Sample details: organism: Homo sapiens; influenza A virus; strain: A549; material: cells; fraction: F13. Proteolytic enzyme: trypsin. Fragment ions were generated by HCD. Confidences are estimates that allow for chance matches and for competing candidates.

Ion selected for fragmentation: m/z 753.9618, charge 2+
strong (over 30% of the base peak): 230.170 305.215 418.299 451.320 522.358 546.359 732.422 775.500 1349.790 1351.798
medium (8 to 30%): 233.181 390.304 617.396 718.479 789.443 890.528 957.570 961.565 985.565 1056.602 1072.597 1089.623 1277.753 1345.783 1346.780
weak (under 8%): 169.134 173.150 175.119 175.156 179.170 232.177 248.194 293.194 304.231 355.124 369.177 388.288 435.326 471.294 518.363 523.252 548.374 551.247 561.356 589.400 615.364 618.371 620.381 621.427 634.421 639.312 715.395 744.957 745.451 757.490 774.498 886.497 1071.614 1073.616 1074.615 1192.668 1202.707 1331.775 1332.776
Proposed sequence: (+304.21)-LQAN(+0.98)GPVAK(+304.21) (prob. 99%)
Mods: a TMTpro tag on the N-terminus, deamidation on N4 and a TMTpro tag on K9 | Monoisotopic mass: 1505.9063 Da | Matched intensity: 72% | Cleavages seen: 8 of 8 | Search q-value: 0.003
What each peak is:
cleaved tag: 305.215
int N(+0.98)GPV: 369.177
a1: 390.304
b1: 418.299
y1: 451.320
a2: 518.363
y2: 522.358
b2: 546.359
a3: 589.400
b3: 617.396
y3: 621.427
b4-NH3: 715.395
y4: 718.479
b4: 732.422
prec-H2O++: 744.957
prec-NH3++: 745.451
y5: 775.500
b5: 789.443
b6: 886.497
y6: 890.528
a7: 957.570
y7: 961.565
b7: 985.565
b8: 1056.602
y8-NH3: 1072.597
y8: 1089.623